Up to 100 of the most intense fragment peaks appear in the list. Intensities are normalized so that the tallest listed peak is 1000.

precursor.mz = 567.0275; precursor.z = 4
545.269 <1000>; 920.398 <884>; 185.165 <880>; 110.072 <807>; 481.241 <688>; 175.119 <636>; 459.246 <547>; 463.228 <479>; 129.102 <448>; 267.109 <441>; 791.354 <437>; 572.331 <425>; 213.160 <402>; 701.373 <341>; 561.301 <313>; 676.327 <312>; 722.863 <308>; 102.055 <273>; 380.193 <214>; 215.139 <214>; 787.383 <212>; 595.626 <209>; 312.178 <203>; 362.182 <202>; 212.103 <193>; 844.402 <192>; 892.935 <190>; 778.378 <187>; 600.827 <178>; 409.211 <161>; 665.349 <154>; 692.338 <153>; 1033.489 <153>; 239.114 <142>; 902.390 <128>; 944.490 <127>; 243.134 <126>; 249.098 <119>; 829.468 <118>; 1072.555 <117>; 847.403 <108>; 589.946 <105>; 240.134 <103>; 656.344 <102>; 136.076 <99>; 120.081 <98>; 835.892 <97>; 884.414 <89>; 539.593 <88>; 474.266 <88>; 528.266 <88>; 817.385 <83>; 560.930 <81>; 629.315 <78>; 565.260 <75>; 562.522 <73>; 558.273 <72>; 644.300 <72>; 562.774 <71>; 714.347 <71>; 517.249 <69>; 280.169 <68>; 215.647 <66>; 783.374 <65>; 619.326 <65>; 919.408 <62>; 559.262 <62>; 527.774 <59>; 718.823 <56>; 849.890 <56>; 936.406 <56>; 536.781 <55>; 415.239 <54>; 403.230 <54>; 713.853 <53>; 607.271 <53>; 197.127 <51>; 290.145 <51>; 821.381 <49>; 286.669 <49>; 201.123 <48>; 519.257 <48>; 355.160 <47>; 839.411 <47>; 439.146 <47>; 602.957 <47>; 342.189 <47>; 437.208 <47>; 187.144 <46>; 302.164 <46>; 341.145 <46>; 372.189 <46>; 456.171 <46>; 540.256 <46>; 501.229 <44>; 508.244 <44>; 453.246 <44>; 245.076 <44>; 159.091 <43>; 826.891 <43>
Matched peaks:
- 175.119: y1
- 312.178: y2
- 459.246: y3
- 572.331: y4
- 286.669: y4^2+
- 701.373: y5
- 829.468: y6
- 415.239: y6^2+
- 944.490: y7
- 1072.555: y8
- 536.781: y8^2+
- 600.827: y9^2+
- 665.349: y10^2+
- 722.863: y11^2+
- 787.383: y12^2+
- 844.402: y13^2+
- 892.935: y14^2+
- 595.626: y14^3+
- 267.109: b2
- 380.193: b3
- 481.241: b4
- 692.338: b6
- 821.381: b7
- 936.406: b8
- 718.823: b12^2+
- 565.260: b14^3+
- 602.957: b15^3+
- 342.189: y5-H2O^2+
- 527.774: y8-H2O^2+
- 528.266: y8-NH3^2+
- 656.344: y10-H2O^2+
- 713.853: y11-H2O^2+
- 714.347: y11-NH3^2+
- 778.378: y12-H2O^2+
- 835.892: y13-NH3^2+
- 884.414: y14-NH3^2+
- 249.098: b2-H2O
- 362.182: b3-H2O
- 463.228: b4-H2O
- 239.114: a2
- 453.246: a4
- 562.522: prec-H2O^4+
- 562.774: prec-NH3^4+
- 187.144: int(LT-CO)
- 197.127: int(LT-H2O)
- 212.103: int(PN)
- 215.139: int(LT)
- 243.134: int(EL)
- 245.076: int(ED)
- 341.145: int(PNE)
- 372.189: int(KQD)
- 456.171: int(PNED)
- 501.229: int(DEKQ)
- 102.055: immonium E
- 110.072: immonium H
- 120.081: immonium F
Peptide: HELTPNEDEKQDKEIFHR (0.99)
Modifications: none; Calculated monoisotopic mass: 2264.0822 Da; Precursor mass error: -0.6 ppm; Matched intensity: 58%; Source protein: Sodium/hydrogen exchanger 3 (Slc9a3, G3X939); Neutral mass: 2264.081 Da

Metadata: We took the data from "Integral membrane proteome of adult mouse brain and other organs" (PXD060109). Biological source: Mus musculus. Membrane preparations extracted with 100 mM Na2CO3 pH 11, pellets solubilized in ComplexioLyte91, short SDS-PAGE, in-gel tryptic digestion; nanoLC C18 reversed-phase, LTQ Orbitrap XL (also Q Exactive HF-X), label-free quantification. Conditions of this sample: genotype: wild type; material: kidney; extract: integral membrane fraction (carbonate-extracted); time: adult. Digestion of the proteins employed trypsin.